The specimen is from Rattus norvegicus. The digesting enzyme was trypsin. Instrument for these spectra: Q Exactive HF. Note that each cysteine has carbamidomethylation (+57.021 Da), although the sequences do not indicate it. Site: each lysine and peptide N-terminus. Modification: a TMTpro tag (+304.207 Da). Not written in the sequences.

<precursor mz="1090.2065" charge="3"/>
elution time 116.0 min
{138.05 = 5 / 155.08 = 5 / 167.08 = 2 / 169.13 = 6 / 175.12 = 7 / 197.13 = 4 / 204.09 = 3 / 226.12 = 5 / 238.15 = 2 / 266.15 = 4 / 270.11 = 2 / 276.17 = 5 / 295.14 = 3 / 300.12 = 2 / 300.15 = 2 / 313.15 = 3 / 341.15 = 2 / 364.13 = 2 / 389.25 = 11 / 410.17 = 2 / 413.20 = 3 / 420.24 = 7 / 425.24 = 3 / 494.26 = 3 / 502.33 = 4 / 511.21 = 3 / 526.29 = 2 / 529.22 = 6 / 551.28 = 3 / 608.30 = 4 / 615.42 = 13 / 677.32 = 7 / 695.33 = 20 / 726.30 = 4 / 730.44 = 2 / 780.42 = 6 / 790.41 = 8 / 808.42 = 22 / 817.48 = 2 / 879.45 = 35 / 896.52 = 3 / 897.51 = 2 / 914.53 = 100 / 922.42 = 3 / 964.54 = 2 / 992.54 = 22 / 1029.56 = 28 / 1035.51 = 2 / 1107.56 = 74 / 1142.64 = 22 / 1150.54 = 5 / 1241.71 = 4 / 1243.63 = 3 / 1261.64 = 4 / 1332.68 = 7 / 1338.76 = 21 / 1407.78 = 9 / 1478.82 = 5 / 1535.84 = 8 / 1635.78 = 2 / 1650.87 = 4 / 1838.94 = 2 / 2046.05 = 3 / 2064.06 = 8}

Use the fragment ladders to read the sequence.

A neutral mass of 3267.598 Da follows from the precursor at m/z 1090.2065 with charge 3+.

y-ion series, C-terminus onward, starting at 19.018 (water plus a proton):
y1 175.12: +156.10 = R
y2 276.17: +101.05 = T
y3 389.25: +113.08 = L/I
y4 502.33: +113.08 = L/I
y5 615.42: +113.09 = L/I
y6 730.44: +115.02 = D
y7 817.48: +87.04 = S
y8 914.53: +97.05 = P
y9 1029.56: +115.03 = D
y10 1142.64: +113.08 = L/I
y11 1241.71: +99.07 = V
y12 1338.76: +97.05 = P
MH+ - last y ion: 1929.84 = a gap, left open

b ions read from the N-terminal end; the starting point is a proton (1.007):
b1 420.24: +419.23 = D with the terminal +304.21
b2 551.28: +131.04 = M
b3 608.30: +57.02 = G
b4 695.33: +87.03 = S
b5 808.42: +113.09 = L/I
b6 879.45: +71.03 = A
b7 992.54: +113.09 = L/I
b8 1107.56: +115.02 = D
b10 1261.64: +154.08 = a gap that may be G + P (this step gives no order)
b11 1332.68: +71.04 = A
b(n) 1635.78: +303.10 = a gap, left open

Between the cleavages of b 1635.78 and y 1338.76, by the precursor mass: 295.07 = a gap, left open

Sequence with mass gaps: DMGSLALD<154.08>A<303.10><295.07>PVLDPSDLLLTR. L = Leu or Ile.

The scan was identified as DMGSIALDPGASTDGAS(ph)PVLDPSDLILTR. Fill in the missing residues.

- PG: calculated 154.074, observed 154.08
- STD: calculated 303.107, observed 303.10
- GAS(ph): calculated 295.057, observed 295.07
The peptide's calculated mass is 3267.591 Da.

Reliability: confident, 99%
Ion assignments: 155.08 internal PG; 169.13 internal PV-CO; 175.12 y1; 197.13 internal PV; 226.12 internal PGA; 270.11 internal DPG; 276.17 y2; 300.12 internal DPS; 300.15 internal ALD; 313.15 internal PGAS; 341.15 internal DPGA; 364.13 internal S(ph)PV; 389.25 y3; 413.20 internal LDPS; 420.24 b1; 425.24 internal PVLD; 502.33 y4; 526.29 internal PSDLI; 529.22 internal PGASTD; 551.28 b2; 608.30 b3; 615.42 y5; 677.32 b4-H2O; 695.33 b4; 730.44 y6; 780.42 a5; 790.41 b5-H2O; 808.42 b5; 817.48 y7; 879.45 b6; 896.52 y8-H2O; 897.51 y8-NH3; 914.53 y8; 964.54 a7; 992.54 b7; 1029.56 y9; 1107.56 b8; 1142.64 y10; 1241.71 y11; 1243.63 b10-H2O; 1261.64 b10; 1332.68 b11; 1338.76 y12; 1407.78 y13-H3PO4; 1478.82 y14-H3PO4; 1535.84 y15-H3PO4; 1635.78 b14; 1650.87 y16-H3PO4; 1838.94 y18-H3PO4; 2064.06 y21-H3PO4